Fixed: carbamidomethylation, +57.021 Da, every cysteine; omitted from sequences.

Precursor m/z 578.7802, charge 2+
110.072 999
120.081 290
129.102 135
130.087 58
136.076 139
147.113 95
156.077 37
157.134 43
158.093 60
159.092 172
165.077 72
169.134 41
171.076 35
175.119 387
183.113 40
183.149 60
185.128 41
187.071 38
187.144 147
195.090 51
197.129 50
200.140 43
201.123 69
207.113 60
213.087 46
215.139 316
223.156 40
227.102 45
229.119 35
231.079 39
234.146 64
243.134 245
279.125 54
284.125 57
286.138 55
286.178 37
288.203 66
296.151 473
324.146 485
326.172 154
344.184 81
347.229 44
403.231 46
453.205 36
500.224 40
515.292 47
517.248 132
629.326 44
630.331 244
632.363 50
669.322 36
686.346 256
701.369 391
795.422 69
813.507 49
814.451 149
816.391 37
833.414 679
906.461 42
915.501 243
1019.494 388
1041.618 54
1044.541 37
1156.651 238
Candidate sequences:
1. HWFGPEVER, 0.99
Modified residues: none | Formula: C54H73N15O14 | Theoretical neutral mass: 1155.5461 Da | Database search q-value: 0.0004
Labelled peaks:
110.07 → immonium H
120.08 → immonium F
158.09 → y1-17
159.09 → immonium W
175.12 → y1
201.12 → int EV-28
227.10 → int PE
229.12 → int EV
284.13 → int GPE
296.15 → a2
324.15 → b2
326.17 → int PEV
403.23 → y3
453.21 → b3-18
629.33 → y5
669.32 → y6-17
686.35 → y6
816.39 → y7-17
833.41 → y7
1019.49 → y8

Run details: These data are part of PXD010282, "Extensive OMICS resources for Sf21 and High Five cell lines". Species in the dataset: Spodoptera frugiperda and Trichoplusia ni. Recorded for this sample: strain: Sf21; material: cells; extract: tryptic peptides, high pH reversed-phase prefractionated; method: MaxQuant Andromeda peak list, HCD FTMS. Protease: trypsin. Charge deconvolution was applied to those fragments whose charge was readable.